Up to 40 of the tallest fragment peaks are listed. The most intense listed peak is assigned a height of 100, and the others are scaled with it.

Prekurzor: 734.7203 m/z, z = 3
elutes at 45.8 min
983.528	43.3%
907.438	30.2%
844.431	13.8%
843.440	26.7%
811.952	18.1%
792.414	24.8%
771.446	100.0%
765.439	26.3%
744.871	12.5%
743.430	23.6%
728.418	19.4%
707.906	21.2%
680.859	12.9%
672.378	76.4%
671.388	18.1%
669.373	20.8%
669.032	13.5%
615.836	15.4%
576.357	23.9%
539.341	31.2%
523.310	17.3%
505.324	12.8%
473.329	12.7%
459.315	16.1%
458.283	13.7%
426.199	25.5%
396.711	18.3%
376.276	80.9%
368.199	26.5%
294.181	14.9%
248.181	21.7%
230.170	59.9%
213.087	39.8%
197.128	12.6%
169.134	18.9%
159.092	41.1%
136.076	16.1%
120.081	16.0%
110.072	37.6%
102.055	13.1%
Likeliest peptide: (tmt)-VDIDVPDVNVDGPDM(ox)K(tmt) (confidence 0.99)
Calculated mass: 2201.1291 Da | Mass error: +4.5 ppm | Share of listed intensity explained: 61% | Bonds covered: 8 of 15 | From protein: AHNAK nucleoprotein (Ahnak, A0ABK0LFP9) | Location: 4616-4631
Matched peaks:
* 169.13 = VP-28 internal
* 197.13 = VP internal
* 213.09 = PD internal
* 230.17 = tag ion
* 368.20 = y4(2+)
* 376.28 = y1
* 396.71 = y5(2+)
* 426.20 = PDVN internal
* 459.32 = y2-64
* 523.31 = y2
* 539.34 = b3-18
* 672.38 = b4
* 728.42 = y5-64
* 771.45 = b5
* 792.41 = y5
* 843.44 = y6-64
* 907.44 = y6
* 983.53 = b7

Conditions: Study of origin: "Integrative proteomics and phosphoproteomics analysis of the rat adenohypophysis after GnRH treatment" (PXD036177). Species: Rattus norvegicus. The sample: material: adenohypophysis; multiplexed conditions: negative control and GnRH (gonadorelin) treated. enzyme=trypsin. The fragmentation method was HCD, and the measurements were made on Q Exactive HF.